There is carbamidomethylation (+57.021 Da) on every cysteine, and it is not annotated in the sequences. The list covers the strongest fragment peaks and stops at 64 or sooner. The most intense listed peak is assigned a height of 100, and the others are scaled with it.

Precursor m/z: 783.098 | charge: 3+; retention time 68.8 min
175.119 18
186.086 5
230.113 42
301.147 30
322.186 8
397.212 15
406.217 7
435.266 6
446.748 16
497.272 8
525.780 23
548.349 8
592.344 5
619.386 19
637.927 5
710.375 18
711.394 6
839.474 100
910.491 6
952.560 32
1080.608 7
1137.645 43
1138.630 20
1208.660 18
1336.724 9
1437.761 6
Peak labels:
175.119  y1 +R
322.186  y2 +F
435.266  y3 +L
548.349  y4 +L
619.386  y5 +A
839.474  y7 +GY
952.560  y8 +I
1080.608  y9 +Q
1137.645  y10 +G
1208.660  y11 +A
1336.724  y13 +GA
1437.761  y14 +T
230.113  b2 +TQ
301.147  b3 +A
497.272  b5 +PV
710.375  b7 +NV
910.491  b9 +TV
186.086  int GQ
Likeliest peptide: TQAPVNVTVTGAAGQIGYALLFR [99%]
Formula: C106H171N29O31; Monoisotopic mass: 2346.2696 Da; Intensity explained: 80%; Bond coverage: 16 of 22; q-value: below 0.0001; Order not fixed by the main ion series: T1-Q2, P4-V5, N6-V7, T8-V9, G11-A12, G17-Y18

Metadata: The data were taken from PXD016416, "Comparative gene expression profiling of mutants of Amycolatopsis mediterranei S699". The sample under study is from Amycolatopsis mediterranei S699. Experimental condition: material: cells. Digested with trypsin. Instrument = Q Exactive.